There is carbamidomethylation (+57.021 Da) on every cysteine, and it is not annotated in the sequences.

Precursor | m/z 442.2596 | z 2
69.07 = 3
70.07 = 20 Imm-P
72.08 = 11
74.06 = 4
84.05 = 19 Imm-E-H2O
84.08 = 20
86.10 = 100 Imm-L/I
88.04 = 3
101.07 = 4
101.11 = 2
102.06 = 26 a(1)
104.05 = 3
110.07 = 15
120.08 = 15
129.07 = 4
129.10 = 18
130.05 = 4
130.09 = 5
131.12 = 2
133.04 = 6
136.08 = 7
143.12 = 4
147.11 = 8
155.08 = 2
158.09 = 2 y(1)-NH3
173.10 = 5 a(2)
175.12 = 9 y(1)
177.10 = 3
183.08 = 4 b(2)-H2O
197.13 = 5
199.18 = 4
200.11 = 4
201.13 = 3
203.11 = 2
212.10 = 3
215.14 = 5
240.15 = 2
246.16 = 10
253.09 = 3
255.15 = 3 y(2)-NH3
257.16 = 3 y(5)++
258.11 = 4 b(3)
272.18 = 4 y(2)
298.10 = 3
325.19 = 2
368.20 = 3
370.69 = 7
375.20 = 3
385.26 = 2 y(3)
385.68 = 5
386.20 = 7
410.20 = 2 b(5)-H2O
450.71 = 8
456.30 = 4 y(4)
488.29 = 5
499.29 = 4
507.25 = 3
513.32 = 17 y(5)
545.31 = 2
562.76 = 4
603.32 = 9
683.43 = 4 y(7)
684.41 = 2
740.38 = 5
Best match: EAGLGALPR - 95%
PTMs: none
Monoisotopic mass: 882.4923 Da
Precursor mass error: +13.9 ppm
Cleavages seen: 7 of 8
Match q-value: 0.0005
Source protein: Peroxisomal membrane protein 2 (PXMP2, Q9NR77)
Residues: 11-19
Organism: Homo sapiens

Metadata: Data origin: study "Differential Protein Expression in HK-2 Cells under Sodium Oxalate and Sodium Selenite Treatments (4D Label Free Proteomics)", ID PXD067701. The origin of the sample is Homo sapiens. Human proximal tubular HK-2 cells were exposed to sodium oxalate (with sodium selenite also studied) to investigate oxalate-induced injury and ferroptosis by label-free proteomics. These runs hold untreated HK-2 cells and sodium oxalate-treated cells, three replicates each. Recorded for this sample: strain: HK-2; material: cells. The proteins underwent trypsin digestion. Instrument = Q Exactive; fragmentation = HCD.